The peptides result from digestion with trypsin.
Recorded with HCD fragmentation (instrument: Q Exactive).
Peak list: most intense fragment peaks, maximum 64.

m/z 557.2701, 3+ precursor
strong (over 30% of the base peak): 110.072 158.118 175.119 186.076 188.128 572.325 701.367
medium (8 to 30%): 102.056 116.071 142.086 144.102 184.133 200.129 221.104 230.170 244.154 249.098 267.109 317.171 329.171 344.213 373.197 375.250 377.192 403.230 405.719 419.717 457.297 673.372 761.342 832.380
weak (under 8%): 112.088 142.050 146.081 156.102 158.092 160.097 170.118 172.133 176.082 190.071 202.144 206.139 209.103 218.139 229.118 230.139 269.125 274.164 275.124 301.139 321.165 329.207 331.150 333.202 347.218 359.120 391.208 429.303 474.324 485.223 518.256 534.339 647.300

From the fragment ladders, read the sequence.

Charge 3+ and m/z 557.2701 put the neutral mass of the precursor at 1668.788 Da.

Series: y; read from: C-terminus; start: water plus a proton (19.018):
y1 175.119: +156.101 = R
y3 403.230: +228.111 = a gap, perhaps D + L/I, or E + V, or M + P
y4 518.256: +115.026 = D
y5 647.300: +129.044 = E
y6 761.342: +114.042 = N
y7 832.380: +71.038 = A
From the final y ion to the full peptide (MH+): 837.42 = residues not identified by this step

b series (read from the N-terminus; start 1.007, a proton):
b1 344.213: +343.206 = N with the terminal +229.16
b2 457.297: +113.084 = L/I
b3 572.325: +115.028 = D
b4 701.367: +129.042 = E

Between the cleavages of b 701.367 and y 832.380, by the precursor mass: 137.06 = H

These steps get as far as (tmt)-NLDEHANED(228.111 Da)R, leaving the gaps open. Read L as L or I.

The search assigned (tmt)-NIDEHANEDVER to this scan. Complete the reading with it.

- VE: calculated 228.111, observed 228.111
Calculated mass 1668.791 Da; observed 1668.788 Da.

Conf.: secure, 99%
Fragment ions: Imm-E 102.056, Imm-H 110.072, Imm-R-NH3 112.088, y1-NH3 158.092, y1 175.119, HA internal 209.103, ID internal 229.118, cleaved tag 230.170, EH-H2O internal 249.098, EH internal 267.109, b1 344.213, NED internal 359.120, y3 403.230, b5++ 419.717, a2 429.303, b2 457.297, y8++ 485.223, y4 518.256, b3 572.325, y5 647.300, a4 673.372, b4 701.367, y6 761.342, y7 832.380